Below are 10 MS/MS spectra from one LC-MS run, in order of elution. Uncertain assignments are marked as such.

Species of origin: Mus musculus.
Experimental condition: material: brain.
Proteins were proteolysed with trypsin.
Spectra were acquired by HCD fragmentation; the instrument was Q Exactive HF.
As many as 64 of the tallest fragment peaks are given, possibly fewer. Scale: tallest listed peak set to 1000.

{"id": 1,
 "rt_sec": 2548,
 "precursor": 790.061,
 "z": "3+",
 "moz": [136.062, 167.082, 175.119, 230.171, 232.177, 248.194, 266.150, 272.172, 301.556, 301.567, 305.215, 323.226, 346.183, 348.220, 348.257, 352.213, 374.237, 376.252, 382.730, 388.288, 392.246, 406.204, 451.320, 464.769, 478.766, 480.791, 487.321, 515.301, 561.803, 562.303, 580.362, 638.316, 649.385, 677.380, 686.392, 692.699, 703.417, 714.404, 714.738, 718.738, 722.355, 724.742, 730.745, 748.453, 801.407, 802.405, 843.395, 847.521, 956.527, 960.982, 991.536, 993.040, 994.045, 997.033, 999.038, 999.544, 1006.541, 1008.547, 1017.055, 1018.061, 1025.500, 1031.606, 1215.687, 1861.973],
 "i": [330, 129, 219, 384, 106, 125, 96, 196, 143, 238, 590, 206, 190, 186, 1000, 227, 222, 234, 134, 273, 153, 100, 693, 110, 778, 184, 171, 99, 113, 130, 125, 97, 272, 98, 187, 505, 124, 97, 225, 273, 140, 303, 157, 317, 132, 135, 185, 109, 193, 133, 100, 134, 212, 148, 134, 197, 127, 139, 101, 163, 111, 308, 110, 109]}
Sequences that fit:
1. (tmtpro)-AGGGRPSS(ph)PSPSVVS(ph)EK(tmtpro) at M+1 (confidence 65%)
2. (tmtpro)-AGGGRPS(ph)SPSPSVVS(ph)EK(tmtpro) at M+1 (confidence 5%)
3. something else (confidence 30%)
Same sequence; the site is what is uncertain.
Peak annotations for the first candidate: y1 = 451.320, y2 = 580.362, b1 = 376.252, b5 = 703.417, b5++ = 352.213, y3-H3PO4 = 649.385, y4-H3PO4 = 748.453, y5-H3PO4 = 847.521, y7-H3PO4 = 1031.606, y9-H3PO4 = 1215.687, b5-NH3 = 686.392, b8-H3PO4 = 956.527, b8-H3PO4++ = 478.766, a1 = 348.257, intact tag = 305.215

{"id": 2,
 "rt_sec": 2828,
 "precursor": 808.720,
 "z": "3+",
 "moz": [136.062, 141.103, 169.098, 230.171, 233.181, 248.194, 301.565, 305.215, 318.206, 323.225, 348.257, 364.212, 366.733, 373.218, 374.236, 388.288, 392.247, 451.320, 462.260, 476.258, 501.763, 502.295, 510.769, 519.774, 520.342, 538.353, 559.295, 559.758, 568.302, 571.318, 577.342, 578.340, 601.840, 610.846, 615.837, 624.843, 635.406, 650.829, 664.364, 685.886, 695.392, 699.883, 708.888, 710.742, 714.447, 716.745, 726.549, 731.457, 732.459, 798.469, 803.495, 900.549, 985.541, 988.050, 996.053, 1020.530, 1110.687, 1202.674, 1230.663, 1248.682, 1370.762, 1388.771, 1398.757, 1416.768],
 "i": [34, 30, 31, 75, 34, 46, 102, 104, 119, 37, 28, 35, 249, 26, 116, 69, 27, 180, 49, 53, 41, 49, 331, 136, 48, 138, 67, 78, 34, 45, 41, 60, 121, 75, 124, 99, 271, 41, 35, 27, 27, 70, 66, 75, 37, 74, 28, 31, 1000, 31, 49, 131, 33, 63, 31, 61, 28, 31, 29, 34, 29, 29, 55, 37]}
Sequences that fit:
1. (tmtpro)-SQS(ph)RS(ph)HS(ph)PLPAPPSK(tmtpro) (confidence 60%)
2. (tmtpro)-S(ph)QSRS(ph)HS(ph)PLPAPPSK(tmtpro) (confidence 30%)
3. (tmtpro)-S(ph)QS(ph)RSHS(ph)PLPAPPSK(tmtpro) (confidence 5%)
Same sequence; the site is what is uncertain.
Peak annotations for the first candidate: y1 = 451.320, y2 = 538.353, y3 = 635.406, y3++ = 318.206, y4 = 732.459, y4++ = 366.733, y5 = 803.495, y6 = 900.549, y8 = 1110.687, b1 = 392.247, y2-H2O = 520.342, y4-H2O = 714.447, b2-H2O = 502.295, b4-H3PO4++ = 373.218, int. PA-CO = 141.103, int. PA = 169.098, intact tag = 305.215

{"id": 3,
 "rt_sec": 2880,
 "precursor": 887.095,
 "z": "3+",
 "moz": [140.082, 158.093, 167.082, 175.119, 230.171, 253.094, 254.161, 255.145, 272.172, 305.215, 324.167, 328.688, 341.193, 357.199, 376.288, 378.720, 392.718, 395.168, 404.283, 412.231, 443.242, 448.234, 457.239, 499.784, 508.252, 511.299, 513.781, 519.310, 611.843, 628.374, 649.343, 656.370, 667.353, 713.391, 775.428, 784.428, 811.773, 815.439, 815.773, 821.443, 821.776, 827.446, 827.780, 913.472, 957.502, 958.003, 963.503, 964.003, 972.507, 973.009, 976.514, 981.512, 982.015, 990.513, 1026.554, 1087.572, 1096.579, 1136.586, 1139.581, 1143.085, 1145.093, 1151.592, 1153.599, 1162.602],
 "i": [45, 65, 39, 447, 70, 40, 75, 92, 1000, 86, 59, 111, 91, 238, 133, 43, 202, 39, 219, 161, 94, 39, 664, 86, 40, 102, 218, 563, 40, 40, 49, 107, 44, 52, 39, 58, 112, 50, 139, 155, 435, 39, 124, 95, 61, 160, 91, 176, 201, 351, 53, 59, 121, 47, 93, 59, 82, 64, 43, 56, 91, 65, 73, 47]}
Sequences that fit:
1. (tmtpro)-VDHGAEIIT(ph)QSPSRSSVAS(ph)PR at M+1 (confidence 45%)
2. (tmtpro)-VDHGAEIITQS(ph)PSRSSVAS(ph)PR at M+1 (confidence 20%)
3. (tmtpro)-VDHGAEIITQSPSRSS(ph)VAS(ph)PR at M+1 (confidence 10%)
4. (tmtpro)-VDHGAEIITQSPS(ph)RSSVAS(ph)PR at M+1 (confidence 10%)
Same sequence; the site is what is uncertain.
Peak annotations for the first candidate: y1 = 175.119, y2 = 272.172, b1 = 404.283, b2 = 519.310, b3 = 656.370, b3++ = 328.688, b4 = 713.391, b4++ = 357.199, b5 = 784.428, b5++ = 392.718, b6 = 913.472, b6++ = 457.239, b7 = 1026.554, b7++ = 513.781, y1-NH3 = 158.093, y2-H2O = 254.161, y2-NH3 = 255.145, y3-H3PO4 = 341.193, y4-H3PO4 = 412.231, y5-H3PO4 = 511.299, b6-H2O++ = 448.234, b9-H3PO4++ = 611.843, b16-H3PO4++ = 976.514, a1 = 376.288, a3 = 628.374, int. DH = 253.094, int. HGAE = 395.168, intact tag = 305.215

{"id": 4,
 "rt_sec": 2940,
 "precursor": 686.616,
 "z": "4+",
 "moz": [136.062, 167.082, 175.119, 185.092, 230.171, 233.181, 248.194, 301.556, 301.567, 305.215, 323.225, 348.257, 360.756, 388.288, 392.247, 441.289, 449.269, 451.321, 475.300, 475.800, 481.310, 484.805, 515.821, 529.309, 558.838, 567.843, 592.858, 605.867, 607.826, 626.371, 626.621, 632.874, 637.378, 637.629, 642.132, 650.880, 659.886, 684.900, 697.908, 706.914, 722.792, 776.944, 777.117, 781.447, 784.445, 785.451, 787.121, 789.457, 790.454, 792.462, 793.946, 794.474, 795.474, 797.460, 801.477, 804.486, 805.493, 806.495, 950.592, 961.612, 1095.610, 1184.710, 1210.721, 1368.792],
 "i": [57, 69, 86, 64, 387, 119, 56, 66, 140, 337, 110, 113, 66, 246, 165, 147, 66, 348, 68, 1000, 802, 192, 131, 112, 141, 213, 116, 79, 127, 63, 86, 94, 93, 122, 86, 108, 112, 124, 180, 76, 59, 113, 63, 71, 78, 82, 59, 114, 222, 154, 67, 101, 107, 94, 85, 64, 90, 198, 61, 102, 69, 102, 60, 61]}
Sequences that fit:
1. (tmtpro)-SGK(tmtpro)SPS(ph)PSPTS(ph)PGSLRK(tmtpro) at M+1 (confidence 45%)
2. (tmtpro)-SGK(tmtpro)S(ph)PSPSPTS(ph)PGSLRK(tmtpro) at M+1 (confidence 35%)
3. something else (confidence 20%)
Same sequence; the site is what is uncertain.
Peak annotations for the first candidate: y1 = 451.321, y3++ = 360.756, y6 = 961.612, y6++ = 481.310, b1 = 392.247, b2 = 449.269, b3++ = 441.289, b4++ = 484.805, y7-H3PO4++ = 515.821, y11-H3PO4++ = 706.914, b4-H2O = 950.592, b4-H2O++ = 475.800, b6-H3PO4++ = 567.843, b6-H2O++ = 607.826, b8-H3PO4++ = 659.886, intact tag = 305.215

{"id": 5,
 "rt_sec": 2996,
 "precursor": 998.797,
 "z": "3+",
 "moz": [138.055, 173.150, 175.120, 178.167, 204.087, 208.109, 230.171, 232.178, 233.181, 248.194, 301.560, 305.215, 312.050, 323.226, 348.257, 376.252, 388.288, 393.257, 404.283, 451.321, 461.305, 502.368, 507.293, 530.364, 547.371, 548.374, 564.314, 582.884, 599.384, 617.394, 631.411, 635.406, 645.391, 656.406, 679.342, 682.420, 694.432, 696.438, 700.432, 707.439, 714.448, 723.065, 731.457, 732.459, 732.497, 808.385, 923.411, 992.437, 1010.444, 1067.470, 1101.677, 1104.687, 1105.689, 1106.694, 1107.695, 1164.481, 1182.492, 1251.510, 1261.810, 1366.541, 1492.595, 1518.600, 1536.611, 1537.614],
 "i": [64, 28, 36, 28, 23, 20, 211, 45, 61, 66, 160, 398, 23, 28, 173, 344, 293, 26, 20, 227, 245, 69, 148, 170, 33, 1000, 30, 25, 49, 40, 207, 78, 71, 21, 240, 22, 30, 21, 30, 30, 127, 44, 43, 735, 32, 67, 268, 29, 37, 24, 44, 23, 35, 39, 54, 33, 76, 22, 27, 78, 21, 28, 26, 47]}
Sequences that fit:
1. (tmtpro)-AMGDEDSGDS(ph)DTS(ph)PK(tmtpro)PSPK(tmtpro) at M+1 (confidence 80%)
2. (tmtpro)-AMGDEDSGDS(ph)DT(ph)SPK(tmtpro)PSPK(tmtpro) at M+1 (confidence 10%)
3. (tmtpro)-AMGDEDSGDSDT(ph)S(ph)PK(tmtpro)PSPK(tmtpro) at M+1 (confidence 5%)
Same sequence; the site is what is uncertain.
Peak annotations for the first candidate: y1 = 451.321, y2 = 548.374, y3 = 635.406, y4 = 732.459, y5++ = 582.884, y6 = 1261.810, y6++ = 631.411, b1 = 376.252, b2 = 507.293, b3 = 564.314, b4 = 679.342, b5 = 808.385, b6 = 923.411, b7 = 1010.444, b8 = 1067.470, b9 = 1182.492, y2-H2O = 530.364, y3-H2O = 617.394, y4-H2O = 714.448, b7-H2O = 992.437, b9-H2O = 1164.481, b10-H3PO4 = 1251.510, b11-H3PO4 = 1366.541, a1 = 348.257, intact tag = 305.215

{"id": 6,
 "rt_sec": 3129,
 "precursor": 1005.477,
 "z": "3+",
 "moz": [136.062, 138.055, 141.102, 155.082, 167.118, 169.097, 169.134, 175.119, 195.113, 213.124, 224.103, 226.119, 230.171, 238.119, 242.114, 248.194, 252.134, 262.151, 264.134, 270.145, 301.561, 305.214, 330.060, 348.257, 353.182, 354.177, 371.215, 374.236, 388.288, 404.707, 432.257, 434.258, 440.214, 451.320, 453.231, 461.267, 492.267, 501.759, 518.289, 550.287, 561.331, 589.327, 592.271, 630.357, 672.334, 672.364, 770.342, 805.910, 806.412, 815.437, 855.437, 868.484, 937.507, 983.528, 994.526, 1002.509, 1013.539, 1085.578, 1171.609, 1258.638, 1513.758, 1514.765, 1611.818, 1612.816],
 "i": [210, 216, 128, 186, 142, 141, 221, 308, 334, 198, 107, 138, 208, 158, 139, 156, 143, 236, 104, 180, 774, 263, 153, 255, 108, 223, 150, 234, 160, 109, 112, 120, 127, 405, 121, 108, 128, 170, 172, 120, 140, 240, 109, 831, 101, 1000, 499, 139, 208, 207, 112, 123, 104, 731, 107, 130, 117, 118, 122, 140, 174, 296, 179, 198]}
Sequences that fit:
1. (tmtpro)-S(ph)SGAT(ph)PVSGPPPPSASSTPAGQPTAVSR at M+2 (confidence 70%)
2. (tmtpro)-SS(ph)GAT(ph)PVSGPPPPSASSTPAGQPTAVSR at M+2 (confidence 25%)
Same sequence; the site is what is uncertain.
Peak annotations for the first candidate: y1 = 175.119, y2 = 262.151, y4 = 432.257, y6 = 630.357, y8 = 815.437, y10 = 983.528, y10++ = 492.267, y12 = 1171.609, y13 = 1258.638, y16 = 1513.758, y17++ = 805.910, b2-H3PO4 = 461.267, b3-H3PO4 = 518.289, b4-H3PO4 = 589.327, b5-H3PO4 = 770.342, int. SGP-H2O = 224.103, int. PAG = 226.119, int. SGP = 242.114, int. GPP = 252.134, int. TPA = 270.145, int. PPSA = 353.182, int. PAGQ = 354.177, int. PPSAS = 440.214, intact tag = 305.214, y17++ isotope = 806.412, y16 isotope = 1514.765

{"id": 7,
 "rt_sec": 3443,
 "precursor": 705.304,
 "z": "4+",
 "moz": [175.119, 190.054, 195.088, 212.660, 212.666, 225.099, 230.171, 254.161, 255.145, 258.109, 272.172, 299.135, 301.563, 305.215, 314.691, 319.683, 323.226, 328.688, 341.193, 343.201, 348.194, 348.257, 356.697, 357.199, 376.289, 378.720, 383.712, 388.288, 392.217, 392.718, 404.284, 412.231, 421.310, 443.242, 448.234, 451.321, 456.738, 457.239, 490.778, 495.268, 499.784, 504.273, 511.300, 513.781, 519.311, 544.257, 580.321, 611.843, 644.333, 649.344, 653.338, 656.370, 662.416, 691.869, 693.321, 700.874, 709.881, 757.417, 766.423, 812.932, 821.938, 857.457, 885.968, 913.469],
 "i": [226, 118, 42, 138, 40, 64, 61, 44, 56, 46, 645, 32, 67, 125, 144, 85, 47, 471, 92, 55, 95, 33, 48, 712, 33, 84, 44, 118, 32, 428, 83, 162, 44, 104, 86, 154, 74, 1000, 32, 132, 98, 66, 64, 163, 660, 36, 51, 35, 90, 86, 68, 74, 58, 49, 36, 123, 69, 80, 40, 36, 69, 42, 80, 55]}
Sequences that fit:
1. (tmtpro)-VDHGAEIIT(ph)QS(ph)PSRSS(ph)VAS(ph)PR (confidence 15%)
2. (tmtpro)-VDHGAEIIT(ph)QS(ph)PSRS(ph)SVAS(ph)PR (confidence 15%)
3. (tmtpro)-VDHGAEIIT(ph)QS(ph)PS(ph)RSSVAS(ph)PR (confidence 15%)
4. (tmtpro)-VDHGAEIITQS(ph)PSRS(ph)S(ph)VAS(ph)PR (confidence 10%)
5. something else (confidence 45%)
Same sequence; the site is what is uncertain.
Peak annotations for the first candidate: y1 = 175.119, y2 = 272.172, b1 = 404.284, b2 = 519.311, b3 = 656.370, b3++ = 328.688, b4++ = 357.199, b5++ = 392.718, b6 = 913.469, b6++ = 457.239, b7++ = 513.781, y2-H2O = 254.161, y2-NH3 = 255.145, y3-H3PO4 = 341.193, y4-H3PO4 = 412.231, y5-H3PO4 = 511.300, b3-H2O++ = 319.683, b4-H2O++ = 348.194, b5-H2O = 766.423, b5-H2O++ = 383.712, b6-H2O++ = 448.234, b9-H3PO4++ = 611.843, a1 = 376.289, int. HG = 195.088, int. GAE = 258.109, intact tag = 305.215

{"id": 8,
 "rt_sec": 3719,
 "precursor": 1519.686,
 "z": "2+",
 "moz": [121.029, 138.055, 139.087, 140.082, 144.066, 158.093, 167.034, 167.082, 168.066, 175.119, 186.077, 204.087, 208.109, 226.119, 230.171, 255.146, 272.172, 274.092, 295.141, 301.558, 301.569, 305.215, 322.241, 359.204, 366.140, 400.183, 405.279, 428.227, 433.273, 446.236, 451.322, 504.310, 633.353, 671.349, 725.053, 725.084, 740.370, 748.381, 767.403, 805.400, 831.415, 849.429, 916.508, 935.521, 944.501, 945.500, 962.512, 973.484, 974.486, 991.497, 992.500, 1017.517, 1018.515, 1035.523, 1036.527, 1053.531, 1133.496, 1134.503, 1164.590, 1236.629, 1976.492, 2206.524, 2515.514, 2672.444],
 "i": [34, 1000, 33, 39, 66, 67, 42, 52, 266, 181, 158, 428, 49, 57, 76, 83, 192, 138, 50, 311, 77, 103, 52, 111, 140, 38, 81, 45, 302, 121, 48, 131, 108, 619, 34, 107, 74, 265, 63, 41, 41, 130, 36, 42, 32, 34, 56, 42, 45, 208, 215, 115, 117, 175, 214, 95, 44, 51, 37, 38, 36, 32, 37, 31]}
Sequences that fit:
1. (tmtpro)-QAEDTISNASSQLSS(ph)PPTS(ph)PQSSPR at M+2 (confidence 45%)
2. (tmtpro)-QAEDTIS(ph)NASSQLSSPPTS(ph)PQSSPR at M+2 (confidence 25%)
3. (tmtpro)-QAEDTISNAS(ph)SQLSSPPTS(ph)PQSSPR at M+2 (confidence 10%)
4. (tmtpro)-QAEDTISNASS(ph)QLSSPPTS(ph)PQSSPR at M+2 (confidence 10%)
Same sequence; the site is what is uncertain.
Peak annotations for the first candidate: y1 = 175.119, y2 = 272.172, y3 = 359.204, y4 = 446.236, y6 = 671.349, y10 = 1133.496, b1 = 433.273, b2 = 504.310, b3 = 633.353, b4 = 748.381, b5 = 849.429, b6 = 962.512, y1-NH3 = 158.093, y2-NH3 = 255.146, y4-H2O = 428.227, y7-H3PO4 = 740.370, y10-H3PO4 = 1035.523, b5-H2O = 831.415, b6-H2O = 944.501, a1 = 405.279, int. PQSS = 400.183, intact tag = 305.215, b6-H2O isotope = 945.500, y10-H3PO4 isotope = 1036.527, y10 isotope = 1134.503

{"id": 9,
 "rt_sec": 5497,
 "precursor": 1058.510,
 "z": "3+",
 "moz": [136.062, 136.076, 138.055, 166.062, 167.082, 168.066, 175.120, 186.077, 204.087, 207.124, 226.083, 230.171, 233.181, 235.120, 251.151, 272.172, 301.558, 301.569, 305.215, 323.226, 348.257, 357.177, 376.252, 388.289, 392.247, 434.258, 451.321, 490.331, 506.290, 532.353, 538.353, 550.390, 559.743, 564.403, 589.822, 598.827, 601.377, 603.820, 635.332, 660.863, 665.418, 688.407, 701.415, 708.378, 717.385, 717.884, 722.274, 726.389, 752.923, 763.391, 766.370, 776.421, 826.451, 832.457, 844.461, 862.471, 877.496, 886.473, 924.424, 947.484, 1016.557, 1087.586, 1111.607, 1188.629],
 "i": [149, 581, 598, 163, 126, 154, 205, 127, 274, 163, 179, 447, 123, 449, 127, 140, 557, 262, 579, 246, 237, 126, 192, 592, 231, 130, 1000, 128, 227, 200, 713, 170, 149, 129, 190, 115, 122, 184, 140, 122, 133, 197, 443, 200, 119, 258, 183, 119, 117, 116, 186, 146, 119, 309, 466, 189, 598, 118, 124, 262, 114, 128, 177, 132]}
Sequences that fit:
1. (tmtpro)-ARS(ph)SSS(ph)PQHLNVQQLQDMYSK(tmtpro) at M+1 (confidence 30%)
2. (tmtpro)-ARSSS(ph)S(ph)PQHLNVQQLQDMYSK(tmtpro) at M+1 (confidence 25%)
3. (tmtpro)-ARSS(ph)SS(ph)PQHLNVQQLQDMYSK(tmtpro) at M+1 (confidence 20%)
4. (tmtpro)-ARS(ph)SS(ph)SPQHLNVQQLQDMYSK(tmtpro) at M+1 (confidence 10%)
Same sequence; the site is what is uncertain.
Peak annotations for the first candidate: y1 = 451.321, y2 = 538.353, y3 = 701.415, y4 = 832.457, y5 = 947.484, y7 = 1188.629, b1 = 376.252, b2 = 532.353, b3-H3PO4 = 601.377, b4-H3PO4 = 688.407, b11-H3PO4++ = 766.370, a1 = 348.257, int. LQD = 357.177, imm(Y) = 136.076, intact tag = 305.215

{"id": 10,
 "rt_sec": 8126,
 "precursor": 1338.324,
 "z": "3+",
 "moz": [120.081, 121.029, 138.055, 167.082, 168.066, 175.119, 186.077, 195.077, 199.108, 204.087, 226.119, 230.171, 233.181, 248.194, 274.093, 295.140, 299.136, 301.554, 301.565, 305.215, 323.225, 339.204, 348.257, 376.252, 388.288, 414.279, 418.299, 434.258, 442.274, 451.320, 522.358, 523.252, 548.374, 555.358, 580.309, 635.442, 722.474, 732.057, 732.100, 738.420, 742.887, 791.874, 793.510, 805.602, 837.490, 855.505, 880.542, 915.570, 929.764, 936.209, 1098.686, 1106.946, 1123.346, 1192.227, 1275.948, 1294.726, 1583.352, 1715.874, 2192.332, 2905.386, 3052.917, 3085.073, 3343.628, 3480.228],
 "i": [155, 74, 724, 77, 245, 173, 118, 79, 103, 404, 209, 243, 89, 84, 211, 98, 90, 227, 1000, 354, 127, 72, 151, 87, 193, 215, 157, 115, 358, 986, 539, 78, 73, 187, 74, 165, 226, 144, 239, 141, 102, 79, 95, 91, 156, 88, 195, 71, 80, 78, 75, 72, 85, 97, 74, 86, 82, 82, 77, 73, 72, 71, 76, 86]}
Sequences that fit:
1. (tmtpro)-HLSNVS(ph)STGSIDMVDS(ph)PQLATLADEVSASLAK(tmtpro) at M+1 (confidence 30%)
2. (tmtpro)-HLSNVSS(ph)TGSIDMVDS(ph)PQLATLADEVSASLAK(tmtpro) at M+1 (confidence 20%)
3. (tmtpro)-HLSNVSSTGS(ph)IDMVDS(ph)PQLATLADEVSASLAK(tmtpro) at M+1 (confidence 10%)
4. (tmtpro)-HLSNVSST(ph)GSIDMVDS(ph)PQLATLADEVSASLAK(tmtpro) at M+1 (confidence 10%)
5. something else (confidence 30%)
Same sequence; the site is what is uncertain.
Peak annotations for the first candidate: y1 = 451.320, y2 = 522.358, y3 = 635.442, y4 = 722.474, y5 = 793.510, y6 = 880.542, y10 = 1294.726, b1 = 442.274, b2 = 555.358, b5 = 855.505, b12++ = 791.874, b4-H2O = 738.420, b5-H2O = 837.490, b12-H3PO4++ = 742.887, a1 = 414.279, int. PQL = 339.204, intact tag = 305.215